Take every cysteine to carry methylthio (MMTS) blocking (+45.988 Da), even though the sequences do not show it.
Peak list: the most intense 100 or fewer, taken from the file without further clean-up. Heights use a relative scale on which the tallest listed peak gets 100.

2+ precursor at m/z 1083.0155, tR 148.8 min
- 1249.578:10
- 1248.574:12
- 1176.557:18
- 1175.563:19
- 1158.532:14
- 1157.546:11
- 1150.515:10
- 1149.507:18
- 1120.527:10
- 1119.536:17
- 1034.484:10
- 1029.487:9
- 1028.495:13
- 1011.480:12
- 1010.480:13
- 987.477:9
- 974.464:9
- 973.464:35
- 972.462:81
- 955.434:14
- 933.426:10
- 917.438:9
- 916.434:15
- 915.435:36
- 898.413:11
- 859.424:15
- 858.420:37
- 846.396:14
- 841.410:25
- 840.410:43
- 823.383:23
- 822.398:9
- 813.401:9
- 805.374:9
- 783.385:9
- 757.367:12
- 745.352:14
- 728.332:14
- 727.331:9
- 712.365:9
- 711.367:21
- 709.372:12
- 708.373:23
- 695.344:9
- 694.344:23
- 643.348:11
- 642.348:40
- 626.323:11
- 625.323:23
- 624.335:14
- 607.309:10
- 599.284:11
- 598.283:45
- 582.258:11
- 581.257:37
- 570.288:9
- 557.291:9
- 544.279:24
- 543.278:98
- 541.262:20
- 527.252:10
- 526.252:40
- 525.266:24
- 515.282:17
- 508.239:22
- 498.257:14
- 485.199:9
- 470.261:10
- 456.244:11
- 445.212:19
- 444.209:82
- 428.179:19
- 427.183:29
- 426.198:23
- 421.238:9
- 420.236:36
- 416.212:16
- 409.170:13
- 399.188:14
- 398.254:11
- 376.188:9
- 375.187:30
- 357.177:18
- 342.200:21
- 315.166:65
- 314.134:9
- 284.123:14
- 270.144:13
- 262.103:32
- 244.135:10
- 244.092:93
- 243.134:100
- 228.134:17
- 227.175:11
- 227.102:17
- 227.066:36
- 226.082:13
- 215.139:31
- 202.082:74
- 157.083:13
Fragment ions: 202.082 b2 | 215.139 internal LE-CO | 227.102 internal PE | 227.175 internal IL | 228.134 internal NL | 243.134 internal LE | 244.092 y2-H2O | 244.135 internal LE iso1 | 262.103 y2 | 284.123 internal GPE | 314.134 internal PES | 315.166 b3 | 342.200 internal LEV | 357.177 y3-H2O | 375.187 y3 | 376.188 y3 iso1 | 416.212 a4 | 426.198 b4-H2O | 427.183 b4-NH3 | 428.179 internal PESN | 444.209 b4 | 445.212 b4 iso1 | 456.244 internal NLEV | 470.261 y4-H2O | 515.282 a5 | 525.266 b5-H2O | 526.252 b5-NH3 | 527.252 b5-NH3 iso1 | 541.262 internal PESNI | 543.278 b5 | 544.279 b5 iso1 | 624.335 b6-H2O | 625.323 b6-NH3 | 626.323 b6-NH3 iso1 | 642.348 b6 | 643.348 b6 iso1 | 757.367 b7 | 840.410 b8-H2O | 841.410 b8-H2O iso1 | 858.420 b8 | 859.424 b8 iso1 | 898.413 y8-NH3 | 915.435 y8 | 916.434 y8 iso1 | 917.438 y8 iso2 | 955.434 y9-NH3 | 972.462 y9 | 973.464 y9 iso1 | 974.464 y9 iso2 | 1028.495 b10-H2O | 1119.536 y10 | 1175.563 b11-H2O | 1176.557 b11-H2O iso1
Likeliest peptide: SNLEVVDTSTFGPESNILEN (confidence 0.99)
Explained intensity: 68%; Bond coverage: 12 of 19; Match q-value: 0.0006; Protein: PHD finger protein 3 (PHF3, Q92576); Protein positions: 419-438

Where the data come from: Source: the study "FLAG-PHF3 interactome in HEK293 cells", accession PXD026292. The sample material stems from Homo sapiens. The sample: strain: HEK293T; material: cells (anti-FLAG immunoprecipitate); time: 48 h after transfection. Proteolysis: trypsin. The instrument was Q Exactive, and the fragmentation method was HCD.